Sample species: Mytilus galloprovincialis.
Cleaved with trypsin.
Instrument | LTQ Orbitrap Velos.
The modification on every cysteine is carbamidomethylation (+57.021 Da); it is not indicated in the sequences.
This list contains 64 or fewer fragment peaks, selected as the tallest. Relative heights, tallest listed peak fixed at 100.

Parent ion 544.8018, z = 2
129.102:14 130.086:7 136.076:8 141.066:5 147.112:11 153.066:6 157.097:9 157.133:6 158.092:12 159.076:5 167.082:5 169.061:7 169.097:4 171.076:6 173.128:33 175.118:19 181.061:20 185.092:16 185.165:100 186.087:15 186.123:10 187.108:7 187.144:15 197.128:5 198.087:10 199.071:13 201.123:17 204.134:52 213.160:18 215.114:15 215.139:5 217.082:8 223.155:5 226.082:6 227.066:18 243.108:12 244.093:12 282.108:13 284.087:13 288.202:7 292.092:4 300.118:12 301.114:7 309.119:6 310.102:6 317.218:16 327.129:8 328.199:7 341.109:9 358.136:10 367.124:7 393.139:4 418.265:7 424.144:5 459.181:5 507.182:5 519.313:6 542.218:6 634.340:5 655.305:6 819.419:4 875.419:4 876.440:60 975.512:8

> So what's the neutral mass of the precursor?
With 1.00728 as the proton mass, (m/z − 1.00728) × 2 = 1087.589 Da.

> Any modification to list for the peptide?
No, none.

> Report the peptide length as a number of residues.
Residues: 11.

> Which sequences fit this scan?
IVGGQDTTIGK, 99%

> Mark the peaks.
- 129.102: y_1-H2O
- 130.086: y_1-NH3
- 147.112: y_1
- 185.165: a_2
- 186.123: y_2-H2O
- 187.108: y_2-NH3
- 204.134: y_2
- 213.160: b_2
- 243.108: internal GGQ
- 301.114: internal GQD
- 317.218: y_3
- 358.136: internal GGQD
- 418.265: y_4
- 519.313: y_5
- 634.340: y_6
- 819.419: y_8
- 876.440: y_9
- 975.512: y_10

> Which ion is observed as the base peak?
You are looking at a_2 at m/z 185.165, which corresponds to the first 2 residues (IV), charge 1+, minus CO.

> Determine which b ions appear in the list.
b2.